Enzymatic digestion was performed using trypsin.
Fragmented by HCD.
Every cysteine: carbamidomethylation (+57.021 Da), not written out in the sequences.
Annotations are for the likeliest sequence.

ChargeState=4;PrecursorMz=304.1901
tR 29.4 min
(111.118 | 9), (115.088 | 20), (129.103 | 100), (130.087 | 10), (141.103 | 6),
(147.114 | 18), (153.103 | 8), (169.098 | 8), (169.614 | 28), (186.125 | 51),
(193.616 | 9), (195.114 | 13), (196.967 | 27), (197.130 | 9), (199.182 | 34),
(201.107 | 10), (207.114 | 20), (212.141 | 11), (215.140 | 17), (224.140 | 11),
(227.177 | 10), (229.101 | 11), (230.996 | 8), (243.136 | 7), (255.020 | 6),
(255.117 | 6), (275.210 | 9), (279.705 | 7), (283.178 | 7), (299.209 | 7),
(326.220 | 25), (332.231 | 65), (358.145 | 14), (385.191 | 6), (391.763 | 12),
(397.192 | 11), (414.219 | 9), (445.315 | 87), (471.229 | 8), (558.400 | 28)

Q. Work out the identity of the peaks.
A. 129.103: y1-H2O; 130.087: y1-NH3; 147.114: y1; 169.098: b2-NH3; 186.125: b2; 199.182: internal LI-CO; 201.107: internal PM-CO; 215.140: internal EL-CO; 227.177: internal LI; 229.101: internal PM; 243.136: internal EL; 275.210: y2; 279.705: y5++; 283.178: b3; 299.209: internal IGK; 332.231: y3; 358.145: internal PME; 391.763: y7-H2O++; 397.192: b4-NH3; 414.219: b4; 445.315: y4; 471.229: internal PMEL; 558.400: y5

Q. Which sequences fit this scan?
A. GKPMELIIGKK (confident, 99%)

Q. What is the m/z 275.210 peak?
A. m/z 275.210 is identified as y2, representing the last 2 residues (KK), charge 1+.

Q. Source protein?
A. AH receptor-interacting protein (AIP, O00170), residues 57 to 67.

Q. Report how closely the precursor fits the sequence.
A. A theoretical m/z of 304.1889 puts the error at +4.0 ppm.

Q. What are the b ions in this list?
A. b2, b3 and b4.